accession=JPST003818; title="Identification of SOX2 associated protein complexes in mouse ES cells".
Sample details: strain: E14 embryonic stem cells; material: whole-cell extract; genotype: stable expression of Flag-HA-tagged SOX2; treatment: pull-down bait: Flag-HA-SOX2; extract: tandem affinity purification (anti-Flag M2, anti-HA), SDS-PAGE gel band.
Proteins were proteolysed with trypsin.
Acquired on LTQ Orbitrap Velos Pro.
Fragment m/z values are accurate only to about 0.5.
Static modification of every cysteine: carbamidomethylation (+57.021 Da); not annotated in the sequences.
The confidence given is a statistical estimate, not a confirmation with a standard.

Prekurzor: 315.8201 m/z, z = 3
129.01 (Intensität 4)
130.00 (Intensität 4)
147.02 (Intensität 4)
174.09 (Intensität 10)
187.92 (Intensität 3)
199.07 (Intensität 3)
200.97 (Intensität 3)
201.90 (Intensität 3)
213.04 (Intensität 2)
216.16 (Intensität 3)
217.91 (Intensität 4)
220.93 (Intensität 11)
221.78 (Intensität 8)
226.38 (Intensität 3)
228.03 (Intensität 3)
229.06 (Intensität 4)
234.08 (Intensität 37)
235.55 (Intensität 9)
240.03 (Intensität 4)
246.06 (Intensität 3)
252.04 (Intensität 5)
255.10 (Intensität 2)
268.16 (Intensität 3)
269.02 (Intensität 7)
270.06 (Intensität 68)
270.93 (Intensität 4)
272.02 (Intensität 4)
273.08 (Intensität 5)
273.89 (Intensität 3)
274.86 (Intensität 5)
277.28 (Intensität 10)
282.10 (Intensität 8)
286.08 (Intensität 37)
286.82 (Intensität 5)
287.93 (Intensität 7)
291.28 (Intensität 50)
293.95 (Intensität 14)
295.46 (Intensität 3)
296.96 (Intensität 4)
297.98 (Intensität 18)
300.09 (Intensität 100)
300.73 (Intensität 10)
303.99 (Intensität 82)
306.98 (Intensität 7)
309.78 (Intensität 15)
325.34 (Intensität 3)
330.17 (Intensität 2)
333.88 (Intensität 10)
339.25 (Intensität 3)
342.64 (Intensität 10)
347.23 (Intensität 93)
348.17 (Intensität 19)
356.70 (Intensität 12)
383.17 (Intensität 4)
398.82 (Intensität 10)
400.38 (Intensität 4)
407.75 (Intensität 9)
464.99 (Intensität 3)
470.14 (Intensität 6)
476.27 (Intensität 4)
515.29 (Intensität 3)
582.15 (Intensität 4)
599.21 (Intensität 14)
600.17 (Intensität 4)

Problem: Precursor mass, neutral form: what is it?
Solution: Computed: 944.438 Da. Method: (m/z − 1.00728) × 3.

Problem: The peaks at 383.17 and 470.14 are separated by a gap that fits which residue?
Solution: Peak-to-peak difference 86.97; matches serine (S), residue mass 87.03.

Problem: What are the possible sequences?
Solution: MHNSEISK
Reliability: secure, 99%

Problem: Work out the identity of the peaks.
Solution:
- y1, 147.02
- y3++, 174.09
- y2, 234.08
- b4++, 235.55
- b2, 269.02
- y5++, 282.10
- b5-H2O++, 291.28
- b5++, 300.09
- precursor-H2O+++, 309.78
- y3, 347.23
- b6++, 356.70
- b3, 383.17
- y7-H2O++, 398.82
- y7++, 407.75
- b4, 470.14
- y4, 476.27
- b5, 599.21
- b5 iso1, 600.17

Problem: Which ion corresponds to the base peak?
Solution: The annotation at m/z 300.09 is b5++, which stands for the first 5 residues (MHNSE), charge 2+.

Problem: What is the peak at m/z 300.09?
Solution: What appears at m/z 300.09 is b5++, namely the first 5 residues (MHNSE), charge 2+.

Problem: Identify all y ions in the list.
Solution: y1, y2, y3, y4, y5 and y7.